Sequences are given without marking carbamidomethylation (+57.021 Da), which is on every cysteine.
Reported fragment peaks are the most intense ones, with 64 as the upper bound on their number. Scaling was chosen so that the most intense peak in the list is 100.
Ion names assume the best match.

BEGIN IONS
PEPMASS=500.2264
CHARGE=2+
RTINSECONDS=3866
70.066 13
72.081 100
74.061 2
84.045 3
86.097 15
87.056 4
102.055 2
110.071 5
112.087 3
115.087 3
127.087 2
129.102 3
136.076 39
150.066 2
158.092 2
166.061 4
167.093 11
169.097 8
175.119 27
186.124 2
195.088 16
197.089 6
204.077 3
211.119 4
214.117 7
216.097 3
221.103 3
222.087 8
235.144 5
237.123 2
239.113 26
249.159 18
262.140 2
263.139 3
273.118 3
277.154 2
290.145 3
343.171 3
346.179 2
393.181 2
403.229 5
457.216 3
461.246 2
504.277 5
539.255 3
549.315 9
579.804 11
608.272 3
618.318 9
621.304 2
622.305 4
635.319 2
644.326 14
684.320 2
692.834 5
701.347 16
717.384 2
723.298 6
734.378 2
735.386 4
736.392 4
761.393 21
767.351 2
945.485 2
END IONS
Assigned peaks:
| m/z | ion |
|---|---|
| 262.140 | y2 |
| 393.181 | y3 |
| 608.272 | y6 |
| 723.298 | y7 |
| 277.154 | b2 |
| 129.102 | y1-H2O |
| 249.159 | a2 |
| 86.097 | imm L/I |
| 136.076 | imm Y |
ID: YLDGSAMDK, 0.95
Mods: none | Formula: C42H66N10O16S | Precursor error: +0.3 ppm | Matched intensity: 17% | Backbone bonds with an ion: 4 of 8 | Observed mass: 998.438 Da
Probable co-eluting peptide: VNEGRPMVNTIDR (3+), giving y1 175.119, b2 214.117, y2 290.145, y3 403.229, y4 504.277, y5 618.318, y8 945.485

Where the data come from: Protease used: trypsin. Fragment spectra were generated by HCD and measured on Q Exactive.